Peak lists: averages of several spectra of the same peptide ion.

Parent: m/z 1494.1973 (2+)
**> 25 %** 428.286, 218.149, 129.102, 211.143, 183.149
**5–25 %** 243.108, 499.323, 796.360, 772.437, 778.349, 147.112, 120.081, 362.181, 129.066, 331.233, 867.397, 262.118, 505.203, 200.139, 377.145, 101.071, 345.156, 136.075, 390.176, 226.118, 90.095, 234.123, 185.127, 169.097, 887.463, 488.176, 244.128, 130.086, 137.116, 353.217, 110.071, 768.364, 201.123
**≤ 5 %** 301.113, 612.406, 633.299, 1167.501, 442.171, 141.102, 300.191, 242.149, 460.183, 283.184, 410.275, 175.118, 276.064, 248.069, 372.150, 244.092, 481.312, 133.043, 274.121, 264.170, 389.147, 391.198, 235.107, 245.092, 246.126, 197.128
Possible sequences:
* GANFDKYAGQDIVSNASC[+57.0215]TTN[+0.9840]C[+57.0215]LAPLAK, probability 95%
Calculated monoisotopic mass: 2986.3801 Da; Explained intensity: 91%; Bond coverage: 16 of 27
Peak annotations:
- 101.071: a2
- 120.081: F immonium
- 129.066: b2
- 129.102: y1-H2O
- 130.086: y1-NH3
- 133.043: C(cam) immonium
- 136.075: Y immonium
- 141.102: int AP-CO
- 147.112: y1
- 169.097: int AP
- 183.149: int PL-CO
- 185.127: int LA
- 200.139: y2-H2O
- 201.123: y2-NH3
- 211.143: int PL
- 218.149: y2
- 234.123: int NF-CO
- 235.107: int YA
- 243.108: b3
- 244.092: int QD
- 244.128: int DK
- 246.126: int C[+57.0215]L-CO
- 248.069: int SC[+57.0215]
- 262.118: int NF
- 274.121: int C[+57.0215]L
- 276.064: int N[+0.9840]C[+57.0215]
- 300.191: int IVS
- 301.113: int GQD
- 331.233: y3
- 345.156: int C[+57.0215]LA
- 353.217: int APLA
- 362.181: a4
- 372.150: int AGQD
- 377.145: int NFD
- 389.147: int N[+0.9840]C[+57.0215]L
- 390.176: b4
- 391.198: int FDK
- 410.275: y4-H2O
- 428.286: y4
- 460.183: int N[+0.9840]C[+57.0215]LA
- 488.176: b5-NH3
- 499.323: y5
- 505.203: b5
- 612.406: y6
- 633.299: b6
- 768.364: a7
- 772.437: y7
- 778.349: b7-H2O
- 796.360: b7
- 867.397: b8
- 887.463: y8
- 1167.501: b11

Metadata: organism=Escherichia coli. Fragmentation by HCD.